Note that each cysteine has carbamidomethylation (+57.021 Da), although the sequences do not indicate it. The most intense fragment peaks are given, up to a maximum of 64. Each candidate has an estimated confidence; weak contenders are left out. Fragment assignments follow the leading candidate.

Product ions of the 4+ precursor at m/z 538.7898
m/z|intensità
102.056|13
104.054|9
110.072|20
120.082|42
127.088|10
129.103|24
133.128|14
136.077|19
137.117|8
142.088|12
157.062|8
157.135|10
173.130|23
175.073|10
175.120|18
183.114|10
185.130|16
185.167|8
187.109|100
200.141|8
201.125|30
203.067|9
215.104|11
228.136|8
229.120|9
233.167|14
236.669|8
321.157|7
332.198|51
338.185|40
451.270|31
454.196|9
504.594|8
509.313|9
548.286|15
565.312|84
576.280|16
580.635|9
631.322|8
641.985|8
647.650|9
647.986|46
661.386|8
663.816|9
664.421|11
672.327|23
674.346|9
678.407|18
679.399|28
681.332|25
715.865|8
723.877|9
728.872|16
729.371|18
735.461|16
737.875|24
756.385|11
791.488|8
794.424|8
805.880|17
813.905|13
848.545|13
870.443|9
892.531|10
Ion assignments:
102.06,immonium E
104.05,immonium M
110.07,immonium H
120.08,immonium F
129.10,b2++
136.08,immonium Y
175.12,y1
321.16,y2-NH3
338.19,y2
451.27,y3
548.29,y4-NH3
565.31,y4
672.33,b12-H2O++
681.33,b12++
728.87,b13-H2O++
729.37,b13-NH3++
737.88,b13++
791.49,y6
794.42,b14++
892.53,y7
Assignment: KKFISSEGDHMTLLNIYR
Confidence: fairly confident, 90%
Modifications: none
Calculated monoisotopic mass: 2151.1147 Da
Precursor error: +7.2 ppm
Matched intensity: 40%
Protein: ATP-dependent RNA helicase DHX33 (DHX33, Q9H6R0)
Organism: Homo sapiens

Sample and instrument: This sample is of Homo sapiens origin. The proteins were cleaved with trypsin. Which fragmentation method? HCD.